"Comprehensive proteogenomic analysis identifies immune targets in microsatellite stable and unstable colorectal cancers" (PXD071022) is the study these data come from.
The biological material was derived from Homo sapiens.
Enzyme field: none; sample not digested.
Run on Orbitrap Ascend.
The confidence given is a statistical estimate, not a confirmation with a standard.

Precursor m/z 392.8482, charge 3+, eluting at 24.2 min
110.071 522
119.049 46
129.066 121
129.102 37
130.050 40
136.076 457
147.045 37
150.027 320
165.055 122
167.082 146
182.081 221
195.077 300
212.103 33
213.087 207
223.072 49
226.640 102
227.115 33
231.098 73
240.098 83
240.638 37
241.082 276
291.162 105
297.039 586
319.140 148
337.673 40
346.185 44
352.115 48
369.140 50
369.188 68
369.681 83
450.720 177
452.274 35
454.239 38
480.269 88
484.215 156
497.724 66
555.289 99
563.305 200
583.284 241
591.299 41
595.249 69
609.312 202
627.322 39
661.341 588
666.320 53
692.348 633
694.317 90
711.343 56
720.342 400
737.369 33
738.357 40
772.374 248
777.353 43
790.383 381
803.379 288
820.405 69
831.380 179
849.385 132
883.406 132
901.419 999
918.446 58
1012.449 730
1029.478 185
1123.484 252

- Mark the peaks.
  y1 +Y: 182.081
y2 +H: 319.140
y5 +SRV: 661.341
y6 +E: 790.383
y7 +Q: 918.446
y6-18: 772.374
y7-17: 901.419
y7-18^2: 450.720
y8-18: 1029.478
b2-18: 241.082
b3-18: 369.140
a2: 231.098
int. SRVH: 480.269
immonium H: 110.071
immonium Y: 136.076

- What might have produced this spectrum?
  EEQESRVHY (99%)

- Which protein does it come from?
  Complement C4-A (C4A, P0C0L4), residues 1460 to 1468; it is shared, with other genes numbering 1.